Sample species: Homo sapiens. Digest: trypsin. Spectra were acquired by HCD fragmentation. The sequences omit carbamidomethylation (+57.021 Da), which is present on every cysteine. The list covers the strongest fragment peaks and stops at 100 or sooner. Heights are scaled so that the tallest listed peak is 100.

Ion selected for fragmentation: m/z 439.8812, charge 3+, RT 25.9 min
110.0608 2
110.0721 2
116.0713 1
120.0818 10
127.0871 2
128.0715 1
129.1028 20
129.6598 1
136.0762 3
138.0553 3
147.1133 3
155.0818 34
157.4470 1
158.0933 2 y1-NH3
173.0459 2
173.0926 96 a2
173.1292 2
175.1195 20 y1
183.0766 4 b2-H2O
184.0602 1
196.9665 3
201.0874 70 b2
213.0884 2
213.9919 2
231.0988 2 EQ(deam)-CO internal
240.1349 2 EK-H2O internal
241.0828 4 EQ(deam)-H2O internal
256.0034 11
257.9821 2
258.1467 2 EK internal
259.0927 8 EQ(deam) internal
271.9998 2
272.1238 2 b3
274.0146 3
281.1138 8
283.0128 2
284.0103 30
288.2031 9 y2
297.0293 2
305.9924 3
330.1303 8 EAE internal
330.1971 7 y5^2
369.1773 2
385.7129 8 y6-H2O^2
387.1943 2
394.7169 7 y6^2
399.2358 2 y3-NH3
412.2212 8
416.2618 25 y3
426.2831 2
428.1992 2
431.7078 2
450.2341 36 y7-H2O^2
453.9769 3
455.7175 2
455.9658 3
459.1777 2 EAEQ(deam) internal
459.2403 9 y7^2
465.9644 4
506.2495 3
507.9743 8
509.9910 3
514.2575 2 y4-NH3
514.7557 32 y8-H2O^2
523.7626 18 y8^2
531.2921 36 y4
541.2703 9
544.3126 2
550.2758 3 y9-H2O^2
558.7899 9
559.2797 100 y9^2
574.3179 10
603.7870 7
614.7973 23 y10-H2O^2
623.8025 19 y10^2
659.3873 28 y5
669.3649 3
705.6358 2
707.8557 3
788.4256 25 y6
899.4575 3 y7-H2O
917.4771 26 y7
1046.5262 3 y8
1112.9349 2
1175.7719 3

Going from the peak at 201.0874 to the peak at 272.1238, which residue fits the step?
The gap comes to 71.0364. The residue that fits is alanine (A), residue mass 71.0371.

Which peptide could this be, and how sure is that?
#1 AEAEQ(deam)EKDQLR, very strong

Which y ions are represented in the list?
y1, y2, y3, y4, y5, y6, y7, y8, y9 and y10.

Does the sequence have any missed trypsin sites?
missed=1; after K7.

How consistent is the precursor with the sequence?
The deviation from the calculated m/z of 439.8809 is +0.7 ppm.

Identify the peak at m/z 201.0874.
The ion at m/z 201.0874 is b2, corresponding to the first 2 residues (AE), charge 1+.